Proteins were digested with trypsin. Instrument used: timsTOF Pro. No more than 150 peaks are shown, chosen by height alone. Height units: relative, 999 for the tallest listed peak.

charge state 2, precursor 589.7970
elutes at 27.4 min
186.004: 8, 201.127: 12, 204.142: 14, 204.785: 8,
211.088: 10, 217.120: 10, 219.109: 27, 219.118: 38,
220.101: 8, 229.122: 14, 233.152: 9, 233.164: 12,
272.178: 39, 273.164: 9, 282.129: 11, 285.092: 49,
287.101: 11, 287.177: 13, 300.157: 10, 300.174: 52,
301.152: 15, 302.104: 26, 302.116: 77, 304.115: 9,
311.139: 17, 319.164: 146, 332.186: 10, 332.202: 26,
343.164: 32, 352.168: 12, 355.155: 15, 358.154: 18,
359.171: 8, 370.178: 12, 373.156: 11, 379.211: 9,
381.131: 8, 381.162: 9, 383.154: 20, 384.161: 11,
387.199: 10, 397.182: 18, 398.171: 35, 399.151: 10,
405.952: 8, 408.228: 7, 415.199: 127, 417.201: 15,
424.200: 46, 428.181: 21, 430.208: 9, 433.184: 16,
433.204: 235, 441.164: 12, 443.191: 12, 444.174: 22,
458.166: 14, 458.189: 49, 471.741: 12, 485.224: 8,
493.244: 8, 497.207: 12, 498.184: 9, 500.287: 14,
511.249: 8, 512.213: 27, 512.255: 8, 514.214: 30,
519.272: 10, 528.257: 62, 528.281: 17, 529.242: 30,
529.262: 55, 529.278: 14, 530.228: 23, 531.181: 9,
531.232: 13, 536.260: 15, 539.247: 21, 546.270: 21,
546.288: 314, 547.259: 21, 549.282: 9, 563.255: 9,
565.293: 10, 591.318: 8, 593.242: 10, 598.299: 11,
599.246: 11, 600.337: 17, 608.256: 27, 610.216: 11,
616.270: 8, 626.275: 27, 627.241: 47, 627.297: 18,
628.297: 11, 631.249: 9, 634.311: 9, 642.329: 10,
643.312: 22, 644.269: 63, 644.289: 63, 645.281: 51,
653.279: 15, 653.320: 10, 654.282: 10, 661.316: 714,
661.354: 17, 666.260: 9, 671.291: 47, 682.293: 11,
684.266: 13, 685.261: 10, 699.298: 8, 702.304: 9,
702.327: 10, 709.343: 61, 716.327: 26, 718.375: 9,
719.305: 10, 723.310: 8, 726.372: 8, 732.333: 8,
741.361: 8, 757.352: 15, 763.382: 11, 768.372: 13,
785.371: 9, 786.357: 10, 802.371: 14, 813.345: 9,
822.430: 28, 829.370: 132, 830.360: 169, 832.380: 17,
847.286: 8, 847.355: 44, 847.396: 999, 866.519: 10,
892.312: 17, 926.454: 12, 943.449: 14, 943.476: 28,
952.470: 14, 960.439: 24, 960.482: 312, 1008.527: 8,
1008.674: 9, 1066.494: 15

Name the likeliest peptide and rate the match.
- AFLWDLNDGK (confidence 99%)

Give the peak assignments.
319.164 (y3), 433.204 (y4), 546.288 (y5), 661.316 (y6), 847.396 (y7), 424.200 (y7(2+)), 960.482 (y8), 219.109 (b2), 332.202 (b3), 301.152 (y3-18), 415.199 (y4-18), 528.281 (y5-18), 643.312 (y6-18), 644.289 (y6-17), 830.360 (y7-17), 943.449 (y8-17), 471.741 (y8-18(2+)), 272.178 (internal LW-28), 287.101 (internal NDG), 300.174 (internal LW), 302.116 (internal WD), 343.164 (internal DLN), 458.189 (internal DLND), 529.242 (internal WDLN)

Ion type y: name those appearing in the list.
y3, y4, y5, y6, y7 and y8.

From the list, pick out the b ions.
b2 and b3.

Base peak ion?
m/z 847.396: y7, the last 7 residues (WDLNDGK), charge 1+.